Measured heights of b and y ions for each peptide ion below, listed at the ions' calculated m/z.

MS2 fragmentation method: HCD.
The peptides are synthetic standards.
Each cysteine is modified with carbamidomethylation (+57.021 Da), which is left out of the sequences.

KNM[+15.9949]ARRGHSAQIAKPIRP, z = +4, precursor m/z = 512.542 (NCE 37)
116.071|3.1 (y1)
241.658|19.2 (y4++)
272.172|3.2 (y2)
305.705|3.7 (y5++)
385.256|17.4 (y3)
418.548|10.4 (b11+++)
482.309|100.0 (y4)
563.288|8.2 (b10++)
610.404|17.5 (y5)
617.319|3.6 (b5)
627.318|31.2 (b11++)
637.870|23.6 (y12++)
681.441|15.9 (y6)
683.860|9.0 (b12++)
719.378|10.2 (b13++)
794.525|2.8 (y7)

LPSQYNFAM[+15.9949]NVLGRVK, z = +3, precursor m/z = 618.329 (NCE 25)
147.113|3.5 (y1)
211.144|17.4 (b2)
336.232|3.4 (y6++)
393.253|2.6 (y7++)
426.235|2.5 (b4)
459.304|21.4 (y4)
466.771|4.6 (y8++)
502.289|2.6 (y9++)
572.388|77.8 (y5)
575.824|3.4 (y10++)
589.298|3.6 (b5)
632.845|14.3 (y11++)
671.456|9.9 (y6)
703.341|8.6 (b6)
714.377|28.4 (y12++)
778.406|14.4 (y13++)
785.499|17.5 (y7)
804.404|3.7 (b14++)
821.922|100.0 (y14++)
850.409|11.2 (b7)
853.938|3.8 (b15++)
870.448|65.0 (y15++)
921.446|15.4 (b8)
932.535|2.5 (y8)
1068.482|3.4 (b9)
1182.525|10.6 (b10)

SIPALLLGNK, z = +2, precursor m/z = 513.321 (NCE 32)
147.113|3.5 (y1)
201.123|10.5 (b2)
261.156|2.8 (y2)
318.177|8.6 (y3)
413.263|100.0 (y8++)
431.261|14.6 (y4)
544.345|16.0 (y5)
657.429|27.6 (y6)
728.466|22.8 (y7)
825.519|49.3 (y8)

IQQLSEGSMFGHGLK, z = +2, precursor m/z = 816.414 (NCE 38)
147.113|58.3 (y1)
242.150|100.0 (b2)
260.197|31.9 (y2)
317.218|15.0 (y3)
370.208|38.1 (b3)
454.277|15.3 (y4)
511.299|16.9 (y5)
658.367|39.5 (y6)
933.461|37.7 (y9)
1062.504|11.5 (y10)
1149.536|40.6 (y11)
1262.620|15.8 (y12)